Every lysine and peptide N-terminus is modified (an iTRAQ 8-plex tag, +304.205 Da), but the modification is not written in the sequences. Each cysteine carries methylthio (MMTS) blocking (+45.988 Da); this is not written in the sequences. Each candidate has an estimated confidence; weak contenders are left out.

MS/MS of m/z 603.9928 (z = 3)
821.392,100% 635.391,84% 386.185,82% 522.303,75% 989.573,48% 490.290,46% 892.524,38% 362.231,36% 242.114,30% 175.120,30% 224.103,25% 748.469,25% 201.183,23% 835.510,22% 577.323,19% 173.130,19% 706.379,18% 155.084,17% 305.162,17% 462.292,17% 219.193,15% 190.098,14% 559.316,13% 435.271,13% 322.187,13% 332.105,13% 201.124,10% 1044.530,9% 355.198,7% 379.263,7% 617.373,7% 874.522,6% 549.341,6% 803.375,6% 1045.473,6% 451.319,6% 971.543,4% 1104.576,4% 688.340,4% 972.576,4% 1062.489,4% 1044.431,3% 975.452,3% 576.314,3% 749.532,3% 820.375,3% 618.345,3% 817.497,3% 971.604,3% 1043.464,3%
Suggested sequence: GQSEDPGSLLSLFR [firm]
Elemental formula: C72[13C]7H128N21[15N]O26 | Bonds covered: 12 of 13 | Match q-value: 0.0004 | Organism: Homo sapiens | Precursor neutral mass: 1808.957 Da
Peaks accounted for: 175.120 y1, 322.187 y2, 435.271 y3, 522.303 y4, 635.391 y5, 748.469 y6, 835.510 y7, 892.524 y8, 989.573 y9, 362.231 b1, 490.290 b2, 577.323 b3, 821.392 b5, 975.452 b7, 1062.489 b8, 305.162 y2-NH3, 617.373 y5-H2O, 817.497 y7-H2O, 874.522 y8-H2O, 559.316 b3-H2O, 803.375 b5-H2O, 1045.473 b8-NH3, 462.292 a2, 173.130 internal SL-CO, 201.124 internal SL, 224.103 internal PGS-H2O, 242.114 internal PGS, 332.105 internal SED, 355.198 internal PGSL

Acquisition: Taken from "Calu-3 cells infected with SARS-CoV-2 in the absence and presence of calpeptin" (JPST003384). The sample was prepared from Homo sapiens. Experimental condition: strain: Calu-3; material: cells. enzyme=trypsin. The instrument was TripleTOF 5600.